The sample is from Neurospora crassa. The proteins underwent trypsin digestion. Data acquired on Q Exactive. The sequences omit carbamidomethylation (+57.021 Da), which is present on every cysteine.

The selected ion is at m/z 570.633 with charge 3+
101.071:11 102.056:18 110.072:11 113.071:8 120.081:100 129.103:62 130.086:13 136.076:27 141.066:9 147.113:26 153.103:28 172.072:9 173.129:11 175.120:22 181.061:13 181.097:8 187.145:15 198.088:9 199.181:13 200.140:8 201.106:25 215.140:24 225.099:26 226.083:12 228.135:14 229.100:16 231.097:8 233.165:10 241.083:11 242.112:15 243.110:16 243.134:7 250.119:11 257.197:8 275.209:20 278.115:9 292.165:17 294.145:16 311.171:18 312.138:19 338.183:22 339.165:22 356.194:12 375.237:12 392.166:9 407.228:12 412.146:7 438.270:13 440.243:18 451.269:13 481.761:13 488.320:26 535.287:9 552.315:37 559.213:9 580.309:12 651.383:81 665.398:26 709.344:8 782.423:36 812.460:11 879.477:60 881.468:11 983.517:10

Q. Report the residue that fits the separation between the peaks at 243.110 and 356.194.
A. Delta = 113.084; match: leucine or isoleucine (L/I) (residue mass 113.084).

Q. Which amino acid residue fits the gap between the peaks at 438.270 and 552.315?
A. gap=114.045; residue=asparagine (N); residue mass=114.043

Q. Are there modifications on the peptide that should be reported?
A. No, none to report.

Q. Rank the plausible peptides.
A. QNLLEEGNFINYKK
Certainty: firm, 99%

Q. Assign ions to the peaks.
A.
ion	m/z
a1	101.071
immonium E	102.056
immonium F	120.081
y1-H2O	129.103
y1-NH3	130.086
immonium Y	136.076
y1	147.113
b2-H2O	225.099
b2-NH3	226.083
b2	243.110
y2-H2O	257.197
y2	275.209
b3-H2O	338.183
b3-NH3	339.165
b3	356.194
y3	438.270
b4-H2O	451.269
y4-NH3	535.287
y4	552.315
b5-H2O	580.309
y5	665.398
b6-H2O	709.344
y13-H2O^2	782.423
y6	812.460
y8	983.517

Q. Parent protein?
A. Aconitate hydratase, mitochondrial (tca-3, Q7S4W0), residues 38 to 51.